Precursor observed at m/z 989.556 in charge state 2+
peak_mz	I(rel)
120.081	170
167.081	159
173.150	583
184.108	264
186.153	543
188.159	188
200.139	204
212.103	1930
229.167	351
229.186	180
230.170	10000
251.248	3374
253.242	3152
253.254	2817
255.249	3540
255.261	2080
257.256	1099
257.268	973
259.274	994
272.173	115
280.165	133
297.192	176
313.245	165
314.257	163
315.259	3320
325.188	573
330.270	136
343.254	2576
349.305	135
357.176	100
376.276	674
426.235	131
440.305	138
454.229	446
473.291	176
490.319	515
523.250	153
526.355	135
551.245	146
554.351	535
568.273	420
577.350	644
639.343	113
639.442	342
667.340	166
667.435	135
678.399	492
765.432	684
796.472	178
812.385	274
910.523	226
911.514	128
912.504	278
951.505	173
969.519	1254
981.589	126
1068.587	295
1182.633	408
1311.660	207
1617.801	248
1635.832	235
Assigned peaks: imm(F) 120.081; intact tag 230.170; a(1) 315.259; int PNI 325.188; b(1) 343.254; int NIE 357.176; y(1) 376.276; b(2) 440.305; int PNIE 454.229; y(2)-NH3 473.291; y(2) 490.319; a(3) 526.355; b(3) 554.351; int PNIEN 568.273; y(3) 577.350; a(4) 639.442; int PNIENV 667.340; b(4) 667.435; y(4) 678.399; y(5) 765.432; b(5) 796.472; b(6) 910.523; y(6) 912.504; y(7)-H2O 951.505; y(7) 969.519; y(8) 1068.587; y(9) 1182.633
Plausible peptides:
- [+229.1629]-IPNIENVGFSTSNK[+229.1629] 99%
Formula: C82[13C]8H146N20[15N]2O27
Explained intensity: 50%
Bonds covered: 13 of 13
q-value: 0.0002
Source protein: VWFD domain-containing protein (MGAL_10B075027, A0A8B6DL53)
Position in protein: 106-119
Species: Mytilus galloprovincialis
Observed mass: 1977.097 Da
Order not fixed by the main ion series: none

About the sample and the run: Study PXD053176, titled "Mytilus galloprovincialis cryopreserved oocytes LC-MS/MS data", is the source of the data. The material is from Mytilus galloprovincialis. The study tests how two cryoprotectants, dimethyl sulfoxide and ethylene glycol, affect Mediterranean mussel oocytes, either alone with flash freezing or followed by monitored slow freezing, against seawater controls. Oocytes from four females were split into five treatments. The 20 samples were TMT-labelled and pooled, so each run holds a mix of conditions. The sample: material: oocytes; multiplexed conditions: seawater control, DMSO 1.5 M, ethylene glycol 1.5 M, each cryoprotectant with flash freezing or monitored slow freezing; fraction: 6. Proteins were cut into peptides with trypsin. Instrument: LTQ Orbitrap Elite.